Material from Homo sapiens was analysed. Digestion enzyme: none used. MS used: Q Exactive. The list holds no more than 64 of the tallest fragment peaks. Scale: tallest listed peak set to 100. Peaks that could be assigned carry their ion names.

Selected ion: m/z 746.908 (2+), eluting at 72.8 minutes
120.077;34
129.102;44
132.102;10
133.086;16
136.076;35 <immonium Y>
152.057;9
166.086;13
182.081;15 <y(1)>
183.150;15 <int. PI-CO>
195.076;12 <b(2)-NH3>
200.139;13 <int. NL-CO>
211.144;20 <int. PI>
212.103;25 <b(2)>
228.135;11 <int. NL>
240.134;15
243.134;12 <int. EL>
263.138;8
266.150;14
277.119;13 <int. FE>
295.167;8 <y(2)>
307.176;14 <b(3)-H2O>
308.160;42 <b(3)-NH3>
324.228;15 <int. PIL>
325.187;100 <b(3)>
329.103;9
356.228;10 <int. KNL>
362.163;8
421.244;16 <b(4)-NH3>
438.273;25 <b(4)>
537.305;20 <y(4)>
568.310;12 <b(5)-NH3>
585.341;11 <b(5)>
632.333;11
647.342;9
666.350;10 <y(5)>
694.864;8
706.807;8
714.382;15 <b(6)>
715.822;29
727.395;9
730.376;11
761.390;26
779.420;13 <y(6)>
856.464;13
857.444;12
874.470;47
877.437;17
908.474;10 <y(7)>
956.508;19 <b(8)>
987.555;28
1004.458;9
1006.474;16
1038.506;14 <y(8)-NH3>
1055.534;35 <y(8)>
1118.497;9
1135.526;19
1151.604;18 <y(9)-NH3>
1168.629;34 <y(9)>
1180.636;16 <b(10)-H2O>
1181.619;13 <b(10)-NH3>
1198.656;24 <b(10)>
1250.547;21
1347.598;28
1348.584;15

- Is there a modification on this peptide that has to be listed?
  No.

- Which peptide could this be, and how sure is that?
  - NPILFELEKNLY - 99%
Another precursor seems to contribute: M(ox)PDEEFRFNFF/2 at m/z 747.83, with y(1) 166.086, y(6) 877.437, y(7) 1006.474, y(8) 1135.526, y(9) 1250.547, y(10) 1347.598